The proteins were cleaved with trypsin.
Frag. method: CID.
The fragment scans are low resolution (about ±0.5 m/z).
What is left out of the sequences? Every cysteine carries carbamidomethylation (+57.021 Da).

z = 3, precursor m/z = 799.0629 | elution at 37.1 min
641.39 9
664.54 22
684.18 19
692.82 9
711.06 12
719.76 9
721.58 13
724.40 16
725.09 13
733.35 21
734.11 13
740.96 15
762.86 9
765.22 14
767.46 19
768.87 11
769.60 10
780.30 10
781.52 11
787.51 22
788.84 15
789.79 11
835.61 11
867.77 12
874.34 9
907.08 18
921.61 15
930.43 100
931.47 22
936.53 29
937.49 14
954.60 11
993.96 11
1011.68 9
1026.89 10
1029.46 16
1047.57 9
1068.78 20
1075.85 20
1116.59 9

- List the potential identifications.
  MNPKGIILSGGPNSVYDENSFR
Probability correct: 0.99

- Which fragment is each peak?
  y7 at 930.43; y7 13C at 931.47; y11++ at 664.54; y20++ at 1075.85; b11 at 1068.78; b14++ or y12-H2O++ at 684.18; y6 at 767.46; y8 at 1029.46; y14++ at 765.22; y13++ at 721.58; b9 at 954.60; b10 at 1011.68; y12++ at 692.82; b6 at 641.39; y9 at 1116.59

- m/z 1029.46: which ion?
  Ion: y8. m/z: 1029.46. Corresponds to the last 8 residues (VYDENSFR), charge 1+.

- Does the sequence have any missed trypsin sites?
  The number of missed sites is 1: after K4.

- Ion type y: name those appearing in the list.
  y6, y7, y8, y9, y11, y12, y13, y14 and y20.